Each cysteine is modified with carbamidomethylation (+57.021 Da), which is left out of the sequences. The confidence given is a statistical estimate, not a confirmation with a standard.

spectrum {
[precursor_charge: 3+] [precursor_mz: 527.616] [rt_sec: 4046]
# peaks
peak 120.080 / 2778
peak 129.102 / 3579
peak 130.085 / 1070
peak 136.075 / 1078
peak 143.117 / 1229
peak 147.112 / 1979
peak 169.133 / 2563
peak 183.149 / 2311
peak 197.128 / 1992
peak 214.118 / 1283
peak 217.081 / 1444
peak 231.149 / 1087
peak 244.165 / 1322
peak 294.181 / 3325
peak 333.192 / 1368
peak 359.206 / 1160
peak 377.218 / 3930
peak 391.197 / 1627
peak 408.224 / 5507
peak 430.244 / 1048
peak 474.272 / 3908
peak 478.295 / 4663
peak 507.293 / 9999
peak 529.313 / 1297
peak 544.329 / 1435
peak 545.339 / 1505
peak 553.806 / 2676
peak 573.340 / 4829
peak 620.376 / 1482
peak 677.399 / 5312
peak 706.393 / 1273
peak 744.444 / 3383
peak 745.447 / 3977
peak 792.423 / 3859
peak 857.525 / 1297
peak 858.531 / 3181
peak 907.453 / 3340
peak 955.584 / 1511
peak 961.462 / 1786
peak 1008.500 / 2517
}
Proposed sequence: KTFPVTN(deam)DGLVNFK
Confidence in the match: confident, 99%
Monoisotopic mass: 1579.8246 Da
Bond coverage: 11 of 13
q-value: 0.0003
Protein match: Outer envelope pore protein 21, chloroplastic (OEP21, Q9SM57)
Protein positions: 91-104
Protein's organism: Pisum sativum
Measured neutral mass: 1579.826 Da
Marked peaks: 120.080 immonium F; 129.102 y1-H2O; 130.085 y1-NH3; 147.112 y1; 169.133 internal PV-CO; 197.128 internal PV; 214.118 internal VN; 217.081 internal TN(deam); 294.181 y2; 359.206 b3-H2O; 377.218 b3; 391.197 y3-NH3; 408.224 y3; 474.272 b4; 507.293 y4; 573.340 b5; 620.376 y5; 677.399 y6; 792.423 y7; 907.453 y8; 961.462 b9; 1008.500 y9

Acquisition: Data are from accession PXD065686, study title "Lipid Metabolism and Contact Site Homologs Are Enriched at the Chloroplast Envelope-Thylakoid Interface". Organism of origin: Lathyrus oleraceus. Recorded for this sample: material: chloroplast membrane fraction; extract: sucrose gradient membrane fraction, in-gel tryptic digest. enzyme=trypsin. Note that the instrument was Orbitrap Eclipse.